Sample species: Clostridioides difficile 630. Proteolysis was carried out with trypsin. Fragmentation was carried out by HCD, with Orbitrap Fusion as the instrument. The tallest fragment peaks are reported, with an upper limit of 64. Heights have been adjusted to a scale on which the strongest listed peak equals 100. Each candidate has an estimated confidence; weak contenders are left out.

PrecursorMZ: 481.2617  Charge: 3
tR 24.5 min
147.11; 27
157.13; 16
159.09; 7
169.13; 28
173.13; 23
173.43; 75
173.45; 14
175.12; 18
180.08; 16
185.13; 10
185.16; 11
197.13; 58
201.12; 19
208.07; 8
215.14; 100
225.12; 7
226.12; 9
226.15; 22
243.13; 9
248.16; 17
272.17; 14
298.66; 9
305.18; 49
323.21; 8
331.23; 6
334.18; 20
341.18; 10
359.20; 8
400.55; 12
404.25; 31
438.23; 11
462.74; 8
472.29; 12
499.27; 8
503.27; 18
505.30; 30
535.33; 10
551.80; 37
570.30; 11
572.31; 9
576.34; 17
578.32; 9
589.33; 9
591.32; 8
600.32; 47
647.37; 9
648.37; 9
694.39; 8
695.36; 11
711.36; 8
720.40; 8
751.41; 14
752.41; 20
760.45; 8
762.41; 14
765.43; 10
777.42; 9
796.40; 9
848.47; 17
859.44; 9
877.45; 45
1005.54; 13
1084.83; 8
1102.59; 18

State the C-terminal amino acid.
Lysine, i.e. K.

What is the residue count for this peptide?
It contains 13 residues.

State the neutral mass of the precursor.
Taking the proton mass 1.00728 off the m/z and then multiplying by 3 gives 1440.763 Da.

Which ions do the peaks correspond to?
147.11 is y1 +K, 248.16 is y2 +T, 305.18 is y3 +G, 404.25 is y4 +V, 505.30 is y5 +T, 576.34 is y6 +A, 762.41 is y7 +W, 877.45 is y8 +D, 1005.54 is y9 +K, 503.27 is y9++, 1102.59 is y10 +P, 551.80 is y10++, 600.32 is y11++ +P, 400.55 is y11+++, 243.13 is b2 +EL, 859.44 is y8-H2O, 591.32 is y11-H2O++, 225.12 is b2-H2O, 215.14 is a2, 173.13 is internal TV-CO, 201.12 is internal TV, 226.15 is internal PK, 341.18 is internal PKD, 438.23 is internal PPKD, 159.09 is imm. W

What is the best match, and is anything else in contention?
  ELPPKDWATVGTK (prob. 99%)